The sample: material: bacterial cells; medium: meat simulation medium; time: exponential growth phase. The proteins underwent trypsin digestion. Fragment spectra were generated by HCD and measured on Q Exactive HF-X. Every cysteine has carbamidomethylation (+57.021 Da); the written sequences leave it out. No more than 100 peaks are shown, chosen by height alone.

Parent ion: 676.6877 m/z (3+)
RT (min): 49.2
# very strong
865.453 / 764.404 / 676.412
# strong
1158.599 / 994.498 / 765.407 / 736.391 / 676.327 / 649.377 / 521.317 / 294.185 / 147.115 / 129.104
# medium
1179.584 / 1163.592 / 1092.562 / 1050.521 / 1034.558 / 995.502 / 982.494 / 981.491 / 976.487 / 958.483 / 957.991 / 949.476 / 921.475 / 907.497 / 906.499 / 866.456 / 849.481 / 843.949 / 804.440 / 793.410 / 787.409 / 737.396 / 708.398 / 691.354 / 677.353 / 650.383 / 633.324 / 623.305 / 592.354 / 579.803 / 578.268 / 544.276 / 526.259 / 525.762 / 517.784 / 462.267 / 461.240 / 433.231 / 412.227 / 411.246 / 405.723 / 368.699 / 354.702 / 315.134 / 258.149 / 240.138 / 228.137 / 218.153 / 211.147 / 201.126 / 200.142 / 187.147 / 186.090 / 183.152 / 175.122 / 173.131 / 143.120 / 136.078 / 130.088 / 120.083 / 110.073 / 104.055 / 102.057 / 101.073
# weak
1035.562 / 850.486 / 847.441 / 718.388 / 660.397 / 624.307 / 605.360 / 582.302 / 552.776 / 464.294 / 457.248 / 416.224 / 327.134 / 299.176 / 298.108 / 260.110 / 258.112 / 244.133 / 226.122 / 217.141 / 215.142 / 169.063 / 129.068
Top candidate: IPLSHGMIGQETN(deam)GAGGIFK (prob. 99%)
PTMs: deamidation on N13
Molecular formula: C89H142N24O28S
Error: +13.1 ppm
Share of listed intensity explained: 59%
Bonds covered: 14 of 19
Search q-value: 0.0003
Protein match: 6-phospho-beta-glucosidase (RAK27_07060, A0AAW9JP56)
Protein positions: 102-121
Taxon: Carnobacterium maltaromaticum
Peak assignments: 101.073 Q immonium, 102.057 E immonium, 104.055 M immonium, 110.073 H immonium, 120.083 F immonium, 129.068 GA internal, 129.104 y1-H2O, 130.088 y1-NH3, 147.115 y1, 173.131 LS-CO internal, 183.152 a2, 186.090 GQ internal, 201.126 LS internal, 211.147 b2, 228.137 GGI internal, 258.112 QE internal, 294.185 y2, 299.176 IGQ internal, 315.134 GQE internal, 368.699 b7(2+), 433.231 y9(2+), 464.294 y4, 517.784 b10(2+), 521.317 y5, 552.776 y11-H2O(2+), 582.302 b11(2+), 592.354 y6, 623.305 PLSHGM internal, 624.307 PLSHGM internal iso1, 649.377 y7, 650.383 y7 iso1, 708.398 a7, 718.388 b7-H2O, 736.391 b7, 737.396 b7 iso1, 764.404 y8, 765.407 y8 iso1, 847.441 y9-H2O, 849.481 b8, 850.486 b8 iso1, 865.453 y9, 866.456 y9 iso1, 906.499 b9, 907.497 b9 iso1, 949.476 y19-NH3(2+), 957.991 y19(2+), 976.487 y10-H2O, 994.498 y10, 995.502 y10 iso1, 1034.558 b10, 1035.562 b10 iso1, 1179.584 y12